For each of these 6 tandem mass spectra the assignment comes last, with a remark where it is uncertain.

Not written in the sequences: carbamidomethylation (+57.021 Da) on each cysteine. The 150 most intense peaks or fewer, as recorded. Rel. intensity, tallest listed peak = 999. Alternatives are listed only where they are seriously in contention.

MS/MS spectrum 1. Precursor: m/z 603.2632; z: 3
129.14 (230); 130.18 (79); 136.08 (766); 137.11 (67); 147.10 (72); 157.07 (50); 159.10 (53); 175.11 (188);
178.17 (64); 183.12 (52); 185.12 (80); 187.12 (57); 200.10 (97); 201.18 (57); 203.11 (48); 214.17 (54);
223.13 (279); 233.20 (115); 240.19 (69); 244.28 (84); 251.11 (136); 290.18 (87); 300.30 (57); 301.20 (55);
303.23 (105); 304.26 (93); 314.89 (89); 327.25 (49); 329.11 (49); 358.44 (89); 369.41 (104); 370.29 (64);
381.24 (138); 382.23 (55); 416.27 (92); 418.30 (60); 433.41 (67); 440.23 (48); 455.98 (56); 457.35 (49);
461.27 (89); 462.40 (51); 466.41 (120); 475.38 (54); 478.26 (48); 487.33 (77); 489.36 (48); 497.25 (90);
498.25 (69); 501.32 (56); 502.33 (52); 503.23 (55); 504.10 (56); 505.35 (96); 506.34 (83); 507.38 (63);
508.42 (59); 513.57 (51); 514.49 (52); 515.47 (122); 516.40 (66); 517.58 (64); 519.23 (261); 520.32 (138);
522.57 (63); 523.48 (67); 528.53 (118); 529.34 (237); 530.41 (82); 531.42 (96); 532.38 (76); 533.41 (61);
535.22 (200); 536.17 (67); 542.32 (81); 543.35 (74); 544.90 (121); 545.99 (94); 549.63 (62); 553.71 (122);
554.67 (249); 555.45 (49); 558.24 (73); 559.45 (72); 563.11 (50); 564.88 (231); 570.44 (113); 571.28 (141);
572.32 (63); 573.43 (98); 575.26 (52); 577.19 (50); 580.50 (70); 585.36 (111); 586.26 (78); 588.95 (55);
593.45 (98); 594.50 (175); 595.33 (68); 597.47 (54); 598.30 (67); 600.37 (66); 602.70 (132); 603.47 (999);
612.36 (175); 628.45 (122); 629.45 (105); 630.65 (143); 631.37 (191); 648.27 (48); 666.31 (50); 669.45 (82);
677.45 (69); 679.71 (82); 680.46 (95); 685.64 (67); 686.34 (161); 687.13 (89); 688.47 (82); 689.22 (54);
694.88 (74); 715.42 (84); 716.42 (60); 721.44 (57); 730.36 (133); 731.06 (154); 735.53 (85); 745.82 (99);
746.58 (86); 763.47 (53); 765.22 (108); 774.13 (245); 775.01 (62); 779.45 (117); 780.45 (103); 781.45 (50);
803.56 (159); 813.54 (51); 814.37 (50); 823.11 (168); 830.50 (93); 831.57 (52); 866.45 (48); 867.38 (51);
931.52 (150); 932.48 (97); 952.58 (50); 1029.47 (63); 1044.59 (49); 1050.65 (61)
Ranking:
#1 YSAQTDITDDS(+79.97)LDRK 0.98
Explained intensity: 18%
Source protein: Microtubule-associated protein 1A (MAP1A, P78559)
Protein positions: 1273-1287
Ions assigned: y1 at 147.10; y2 at 303.23; y3 at 418.30; y4 at 531.42; y8 at 1029.47; y8(2+) at 515.47; y11(2+) at 679.71; b2 at 251.11; b6 at 666.31; y1-H2O at 129.14; y5-H3PO4 at 600.37; y6-H3PO4 at 715.42; y9-H3PO4 at 1044.59; y14-H3PO4(2+) at 774.13; b6-H2O at 648.27; a2 at 223.13; b7 or y13(2+) at 779.45; imm. Y at 136.08

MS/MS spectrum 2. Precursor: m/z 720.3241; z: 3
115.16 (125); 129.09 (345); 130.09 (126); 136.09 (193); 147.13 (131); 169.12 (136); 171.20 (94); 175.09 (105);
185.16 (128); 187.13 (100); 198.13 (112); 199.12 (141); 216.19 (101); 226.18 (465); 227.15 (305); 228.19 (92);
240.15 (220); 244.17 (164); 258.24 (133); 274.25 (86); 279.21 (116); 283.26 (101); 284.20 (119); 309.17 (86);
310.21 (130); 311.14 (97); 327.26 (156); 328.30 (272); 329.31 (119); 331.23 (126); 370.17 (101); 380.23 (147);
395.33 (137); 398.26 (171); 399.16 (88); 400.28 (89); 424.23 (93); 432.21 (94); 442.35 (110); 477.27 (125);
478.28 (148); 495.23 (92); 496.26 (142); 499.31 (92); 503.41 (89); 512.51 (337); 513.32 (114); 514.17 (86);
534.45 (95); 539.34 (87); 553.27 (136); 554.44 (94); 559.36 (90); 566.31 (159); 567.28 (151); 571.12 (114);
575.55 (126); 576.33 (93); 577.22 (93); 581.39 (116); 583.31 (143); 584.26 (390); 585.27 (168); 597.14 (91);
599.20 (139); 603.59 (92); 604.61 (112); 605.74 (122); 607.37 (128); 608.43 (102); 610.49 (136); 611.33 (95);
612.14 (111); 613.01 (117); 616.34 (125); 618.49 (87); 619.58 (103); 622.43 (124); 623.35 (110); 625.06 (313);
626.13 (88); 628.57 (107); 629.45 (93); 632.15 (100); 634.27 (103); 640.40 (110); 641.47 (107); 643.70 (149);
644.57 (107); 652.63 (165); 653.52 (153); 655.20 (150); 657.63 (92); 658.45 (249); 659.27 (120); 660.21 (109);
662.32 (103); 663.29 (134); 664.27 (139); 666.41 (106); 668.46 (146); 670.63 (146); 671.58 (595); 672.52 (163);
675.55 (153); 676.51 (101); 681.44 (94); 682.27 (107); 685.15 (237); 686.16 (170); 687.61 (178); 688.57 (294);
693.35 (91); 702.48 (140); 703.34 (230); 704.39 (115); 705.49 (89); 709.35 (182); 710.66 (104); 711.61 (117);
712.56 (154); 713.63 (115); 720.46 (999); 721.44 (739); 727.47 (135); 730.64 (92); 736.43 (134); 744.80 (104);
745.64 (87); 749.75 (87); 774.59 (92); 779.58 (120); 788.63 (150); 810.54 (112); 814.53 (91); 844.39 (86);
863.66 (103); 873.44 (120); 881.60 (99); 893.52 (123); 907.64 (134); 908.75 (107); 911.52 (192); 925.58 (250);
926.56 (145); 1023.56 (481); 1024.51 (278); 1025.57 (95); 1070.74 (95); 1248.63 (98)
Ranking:
#1 EGAASPAPETPQPTS(+79.97)PETSPK 0.90
Explained intensity: 23%
Source protein: Coiled-coil domain-containing protein 9 (CCDC9, Q9Y3X0)
Protein positions: 372-392
Ions assigned: y1 at 147.13; y2 at 244.17; y3 at 331.23; y4 at 432.21; y6 at 658.45; y9 at 1023.56; y9(2+) at 512.51; y11 at 1248.63; y11(2+) at 625.06; y12(2+) at 675.55; y14(2+) at 788.63; b2 at 187.13; b3 at 258.24; b7 at 584.26; b8 at 681.44; b9 at 810.54; b10 at 911.52; y1-H2O at 129.09; y2-H2O at 226.18; y7-H3PO4 at 727.47; y9-H3PO4 at 925.58; b3-H2O at 240.15; b7+i at 585.27; y6+i at 659.27; y9+i at 1024.51

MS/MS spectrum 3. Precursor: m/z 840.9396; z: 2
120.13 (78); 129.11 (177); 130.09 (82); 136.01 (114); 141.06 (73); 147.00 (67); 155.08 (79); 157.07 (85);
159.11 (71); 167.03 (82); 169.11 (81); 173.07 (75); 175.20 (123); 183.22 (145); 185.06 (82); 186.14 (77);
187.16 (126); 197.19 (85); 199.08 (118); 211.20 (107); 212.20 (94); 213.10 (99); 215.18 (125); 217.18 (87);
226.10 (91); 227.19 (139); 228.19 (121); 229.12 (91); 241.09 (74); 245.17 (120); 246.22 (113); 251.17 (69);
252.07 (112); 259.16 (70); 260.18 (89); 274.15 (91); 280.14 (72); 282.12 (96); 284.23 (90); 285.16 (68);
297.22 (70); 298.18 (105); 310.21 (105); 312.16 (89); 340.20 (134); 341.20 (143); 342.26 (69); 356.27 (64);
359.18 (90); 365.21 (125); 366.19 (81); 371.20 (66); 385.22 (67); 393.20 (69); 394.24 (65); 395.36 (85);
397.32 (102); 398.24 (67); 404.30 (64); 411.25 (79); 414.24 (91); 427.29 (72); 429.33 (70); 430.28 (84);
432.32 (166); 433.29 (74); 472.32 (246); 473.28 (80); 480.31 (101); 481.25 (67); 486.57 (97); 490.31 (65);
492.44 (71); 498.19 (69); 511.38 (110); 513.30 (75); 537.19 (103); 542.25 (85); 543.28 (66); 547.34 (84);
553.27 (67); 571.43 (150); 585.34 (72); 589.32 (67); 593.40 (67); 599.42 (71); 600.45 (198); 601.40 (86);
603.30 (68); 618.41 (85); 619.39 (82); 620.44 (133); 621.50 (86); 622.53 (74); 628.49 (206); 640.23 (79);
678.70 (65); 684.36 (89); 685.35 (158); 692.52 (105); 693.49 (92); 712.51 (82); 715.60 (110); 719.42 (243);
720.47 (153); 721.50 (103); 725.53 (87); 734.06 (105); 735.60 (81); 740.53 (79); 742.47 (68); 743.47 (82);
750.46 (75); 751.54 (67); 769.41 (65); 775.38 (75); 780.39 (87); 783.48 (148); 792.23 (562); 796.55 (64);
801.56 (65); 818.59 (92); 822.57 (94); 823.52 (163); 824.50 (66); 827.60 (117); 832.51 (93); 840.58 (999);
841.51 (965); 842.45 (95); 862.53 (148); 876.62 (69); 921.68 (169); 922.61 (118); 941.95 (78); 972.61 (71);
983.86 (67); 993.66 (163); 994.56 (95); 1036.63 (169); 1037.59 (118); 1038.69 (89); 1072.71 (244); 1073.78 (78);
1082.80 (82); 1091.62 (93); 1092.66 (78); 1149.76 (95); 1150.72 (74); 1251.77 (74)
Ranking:
#1 LTLNS(+79.97)PIFDKPLSR 0.99
Explained intensity: 16%
Source protein: Cyclin-dependent kinase 16 (CDK16, Q00536)
Protein positions: 134-147
Ions assigned: y1 at 175.20; y4 at 472.32; y5 at 600.45; y6 at 715.60; y7 at 862.53; y9 at 1072.71; b2 at 215.18; y11-H3PO4(2+) at 628.49; b2-H2O at 197.19; b3-H2O at 310.21; b5-H3PO4 at 511.38; a2 at 187.16; p-H3PO4(2+) at 792.23; imm. F at 120.13; y4+i at 473.28; y5+i at 601.40; y9+i at 1073.78

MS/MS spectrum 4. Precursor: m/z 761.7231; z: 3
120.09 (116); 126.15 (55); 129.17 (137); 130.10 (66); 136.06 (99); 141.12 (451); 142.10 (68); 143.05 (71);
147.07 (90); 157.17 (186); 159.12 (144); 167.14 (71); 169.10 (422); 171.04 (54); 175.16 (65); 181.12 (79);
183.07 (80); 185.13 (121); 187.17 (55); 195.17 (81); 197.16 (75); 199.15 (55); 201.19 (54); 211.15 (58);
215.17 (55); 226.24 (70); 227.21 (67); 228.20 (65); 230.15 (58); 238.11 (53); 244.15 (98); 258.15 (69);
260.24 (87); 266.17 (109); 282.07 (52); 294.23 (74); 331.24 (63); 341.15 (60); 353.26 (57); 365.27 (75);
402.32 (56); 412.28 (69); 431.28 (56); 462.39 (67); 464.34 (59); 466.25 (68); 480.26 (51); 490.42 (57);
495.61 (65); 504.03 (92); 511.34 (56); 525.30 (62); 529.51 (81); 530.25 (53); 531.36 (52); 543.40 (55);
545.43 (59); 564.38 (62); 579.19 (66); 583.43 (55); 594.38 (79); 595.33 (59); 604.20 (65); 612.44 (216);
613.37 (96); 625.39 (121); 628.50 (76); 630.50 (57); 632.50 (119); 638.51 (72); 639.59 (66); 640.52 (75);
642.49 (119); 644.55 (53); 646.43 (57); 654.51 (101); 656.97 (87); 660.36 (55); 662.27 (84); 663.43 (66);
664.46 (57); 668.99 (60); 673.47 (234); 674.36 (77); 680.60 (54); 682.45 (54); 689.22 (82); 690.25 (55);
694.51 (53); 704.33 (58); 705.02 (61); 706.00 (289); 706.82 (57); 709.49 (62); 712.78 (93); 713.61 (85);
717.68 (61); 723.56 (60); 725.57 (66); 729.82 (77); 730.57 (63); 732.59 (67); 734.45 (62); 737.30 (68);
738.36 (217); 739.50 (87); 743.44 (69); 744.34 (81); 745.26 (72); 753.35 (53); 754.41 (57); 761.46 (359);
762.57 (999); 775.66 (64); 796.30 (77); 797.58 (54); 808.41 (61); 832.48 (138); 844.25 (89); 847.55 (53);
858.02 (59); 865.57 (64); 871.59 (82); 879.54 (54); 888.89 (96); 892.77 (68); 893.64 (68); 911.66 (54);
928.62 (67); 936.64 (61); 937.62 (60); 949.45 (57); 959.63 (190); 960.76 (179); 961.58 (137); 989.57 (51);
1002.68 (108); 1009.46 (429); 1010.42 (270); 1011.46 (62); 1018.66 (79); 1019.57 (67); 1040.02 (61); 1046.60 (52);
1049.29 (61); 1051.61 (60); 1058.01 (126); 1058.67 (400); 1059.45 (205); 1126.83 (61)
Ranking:
#1 APPPVAYNPIHS(+79.97)PSYPLAALK 0.95
Explained intensity: 23%
Source protein: Synaptopodin-2 (SYNPO2, Q9UMS6)
Protein positions: 919-939
Ions assigned: y1 at 147.07; y2 at 260.24; y3 at 331.24; y4 at 402.32; y6 at 612.44; y9 at 959.63; y11(2+) at 632.50; y16(2+) at 911.66; y18(2+) at 1009.46; y20(3+) at 738.36; b2 at 169.10; b3 at 266.17; b5 at 462.39; y1-H2O at 129.17; a2 at 141.12; b14-H3PO4(2+) or y19(3+) at 706.00; y19(2+) or y20-H3PO4(2+) at 1058.01; imm. Y at 136.06; y6+i at 613.37

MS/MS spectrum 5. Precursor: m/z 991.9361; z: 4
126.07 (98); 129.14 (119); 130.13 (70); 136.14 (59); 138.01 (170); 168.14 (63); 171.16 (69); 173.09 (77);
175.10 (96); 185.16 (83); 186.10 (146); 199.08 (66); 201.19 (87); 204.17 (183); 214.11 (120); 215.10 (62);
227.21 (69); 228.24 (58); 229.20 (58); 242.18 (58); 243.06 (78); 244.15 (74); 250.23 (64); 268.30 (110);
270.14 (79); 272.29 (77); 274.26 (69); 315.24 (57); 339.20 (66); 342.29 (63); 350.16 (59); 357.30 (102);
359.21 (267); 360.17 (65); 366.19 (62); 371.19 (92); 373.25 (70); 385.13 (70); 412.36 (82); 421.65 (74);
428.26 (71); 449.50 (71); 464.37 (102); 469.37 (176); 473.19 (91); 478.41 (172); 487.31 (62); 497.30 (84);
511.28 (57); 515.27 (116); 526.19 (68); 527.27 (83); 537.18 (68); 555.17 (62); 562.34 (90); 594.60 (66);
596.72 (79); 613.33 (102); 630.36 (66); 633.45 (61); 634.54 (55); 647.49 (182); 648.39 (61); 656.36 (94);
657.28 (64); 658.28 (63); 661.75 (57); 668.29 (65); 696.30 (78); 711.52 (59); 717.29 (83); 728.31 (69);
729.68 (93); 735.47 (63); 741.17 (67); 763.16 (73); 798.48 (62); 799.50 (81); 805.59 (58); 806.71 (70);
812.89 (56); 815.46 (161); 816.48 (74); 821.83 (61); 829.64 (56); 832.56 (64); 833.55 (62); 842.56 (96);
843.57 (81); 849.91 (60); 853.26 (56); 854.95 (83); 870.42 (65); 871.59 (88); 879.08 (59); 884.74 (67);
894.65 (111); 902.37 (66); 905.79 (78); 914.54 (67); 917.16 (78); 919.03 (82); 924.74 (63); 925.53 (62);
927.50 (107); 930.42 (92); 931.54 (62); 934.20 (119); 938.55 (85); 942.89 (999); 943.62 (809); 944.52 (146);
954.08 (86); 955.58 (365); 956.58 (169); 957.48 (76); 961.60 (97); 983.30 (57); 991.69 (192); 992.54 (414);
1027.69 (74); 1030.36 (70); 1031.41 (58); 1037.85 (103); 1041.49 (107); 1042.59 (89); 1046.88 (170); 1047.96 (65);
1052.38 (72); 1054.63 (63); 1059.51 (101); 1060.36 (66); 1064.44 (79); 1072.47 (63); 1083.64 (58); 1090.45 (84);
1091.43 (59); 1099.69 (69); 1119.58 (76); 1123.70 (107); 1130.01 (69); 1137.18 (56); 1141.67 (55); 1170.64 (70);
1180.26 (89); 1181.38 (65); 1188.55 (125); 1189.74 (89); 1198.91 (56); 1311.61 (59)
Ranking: no reliable match

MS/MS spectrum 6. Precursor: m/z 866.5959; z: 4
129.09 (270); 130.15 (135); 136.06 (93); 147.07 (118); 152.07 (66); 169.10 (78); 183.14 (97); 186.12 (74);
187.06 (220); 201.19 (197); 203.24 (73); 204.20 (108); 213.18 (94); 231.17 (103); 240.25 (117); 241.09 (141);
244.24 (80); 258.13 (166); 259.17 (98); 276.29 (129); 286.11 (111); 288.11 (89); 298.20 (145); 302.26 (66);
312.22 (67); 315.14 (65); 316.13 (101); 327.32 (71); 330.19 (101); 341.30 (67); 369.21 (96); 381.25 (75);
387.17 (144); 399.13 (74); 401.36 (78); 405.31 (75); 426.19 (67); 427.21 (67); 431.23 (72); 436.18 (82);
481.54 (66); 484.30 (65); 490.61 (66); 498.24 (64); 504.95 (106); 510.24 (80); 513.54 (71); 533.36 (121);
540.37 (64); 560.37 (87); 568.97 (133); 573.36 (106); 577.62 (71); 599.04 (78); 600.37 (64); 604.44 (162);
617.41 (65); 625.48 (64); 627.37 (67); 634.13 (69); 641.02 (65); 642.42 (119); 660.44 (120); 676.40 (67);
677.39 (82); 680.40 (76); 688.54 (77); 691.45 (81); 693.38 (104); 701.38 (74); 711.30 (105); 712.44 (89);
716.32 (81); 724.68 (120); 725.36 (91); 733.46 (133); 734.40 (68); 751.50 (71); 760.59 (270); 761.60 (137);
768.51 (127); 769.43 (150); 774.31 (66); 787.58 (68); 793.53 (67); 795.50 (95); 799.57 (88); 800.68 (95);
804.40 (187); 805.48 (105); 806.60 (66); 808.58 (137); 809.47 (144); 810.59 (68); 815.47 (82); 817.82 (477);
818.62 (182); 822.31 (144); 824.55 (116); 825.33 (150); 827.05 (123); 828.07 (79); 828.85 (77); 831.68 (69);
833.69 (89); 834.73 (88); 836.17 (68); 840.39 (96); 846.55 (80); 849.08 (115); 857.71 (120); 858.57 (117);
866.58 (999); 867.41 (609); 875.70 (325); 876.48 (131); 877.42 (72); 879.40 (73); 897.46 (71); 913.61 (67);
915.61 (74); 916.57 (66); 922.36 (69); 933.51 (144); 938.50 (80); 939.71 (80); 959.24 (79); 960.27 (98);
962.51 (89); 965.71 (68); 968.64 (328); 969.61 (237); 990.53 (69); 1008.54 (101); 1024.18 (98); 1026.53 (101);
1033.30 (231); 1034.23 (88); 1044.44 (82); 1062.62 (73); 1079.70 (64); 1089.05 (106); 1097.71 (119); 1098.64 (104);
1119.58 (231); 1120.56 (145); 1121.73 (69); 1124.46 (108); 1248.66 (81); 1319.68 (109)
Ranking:
#1 EGSS(+79.97)EKEEGEQEEGETEAEAEGEEAEAKEEK 0.55
#2 EGS(+79.97)SEKEEGEQEEGETEAEAEGEEAEAKEEK 0.45
Source protein: Neurofilament medium polypeptide (NEFM, P07197)
Protein positions: 556-586
Ions assigned, assuming the first: y1 at 147.07; y2 at 276.29; y3 at 405.31; y4 at 533.36; y5 at 604.44; y6 at 733.46; y7 at 804.40; y8 at 933.51; y9 at 1062.62; y10 at 1119.58; y11 at 1248.66; y12 at 1319.68; y14(2+) at 760.59; y15(2+) at 825.33; y16(2+) at 875.70; y18(2+) at 968.64; y19(2+) at 1033.30; y20(2+) at 1097.71; y22(3+) at 817.82; b2 at 187.06; b14(2+) at 793.53; y1-H2O at 129.09; b6-H3PO4 at 600.37; b18(2+) or y27(3+) at 1008.54; b19-H3PO4(2+) or y19-H2O(2+) at 1024.18; b10-H3PO4 or y9-H2O at 1044.44; y6+i at 734.40; y7+i at 805.48; y10+i at 1120.56

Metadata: The biological material was derived from Homo sapiens. Data acquired on Orbitrap Fusion Lumos. MS2 resolution: low (0.5 m/z tolerance).